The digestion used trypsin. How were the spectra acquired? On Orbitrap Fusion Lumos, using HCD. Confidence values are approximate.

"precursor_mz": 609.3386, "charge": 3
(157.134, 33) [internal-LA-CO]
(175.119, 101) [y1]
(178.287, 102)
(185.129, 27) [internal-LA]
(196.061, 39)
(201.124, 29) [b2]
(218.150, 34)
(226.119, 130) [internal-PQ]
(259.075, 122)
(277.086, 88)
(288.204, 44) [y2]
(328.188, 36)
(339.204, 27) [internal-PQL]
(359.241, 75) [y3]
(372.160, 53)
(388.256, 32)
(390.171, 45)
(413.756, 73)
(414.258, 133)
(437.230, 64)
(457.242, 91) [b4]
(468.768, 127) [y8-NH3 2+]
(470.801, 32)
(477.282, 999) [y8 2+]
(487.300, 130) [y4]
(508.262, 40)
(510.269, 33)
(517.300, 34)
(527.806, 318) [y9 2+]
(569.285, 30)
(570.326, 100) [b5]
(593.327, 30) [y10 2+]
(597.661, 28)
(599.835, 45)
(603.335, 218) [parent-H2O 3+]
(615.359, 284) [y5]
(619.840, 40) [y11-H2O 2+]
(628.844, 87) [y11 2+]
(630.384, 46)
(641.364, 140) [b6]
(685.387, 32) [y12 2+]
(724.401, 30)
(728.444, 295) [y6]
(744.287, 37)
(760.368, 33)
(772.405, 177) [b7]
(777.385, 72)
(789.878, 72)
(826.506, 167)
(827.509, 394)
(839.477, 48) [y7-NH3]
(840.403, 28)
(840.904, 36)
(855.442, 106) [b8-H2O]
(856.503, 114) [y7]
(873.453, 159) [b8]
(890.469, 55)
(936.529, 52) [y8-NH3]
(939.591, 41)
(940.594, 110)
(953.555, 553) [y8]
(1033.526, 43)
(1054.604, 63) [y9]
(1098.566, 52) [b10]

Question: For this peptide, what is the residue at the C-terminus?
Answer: Arginine (R).

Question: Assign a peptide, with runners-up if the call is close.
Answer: LSQQLAMTPQLQQAIR (0.99)

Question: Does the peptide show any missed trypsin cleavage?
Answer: None.

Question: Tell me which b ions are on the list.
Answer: b2, b4, b5, b6, b7, b8 and b10.

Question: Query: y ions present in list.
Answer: y1, y2, y3, y4, y5, y6, y7, y8, y9, y10, y11 and y12.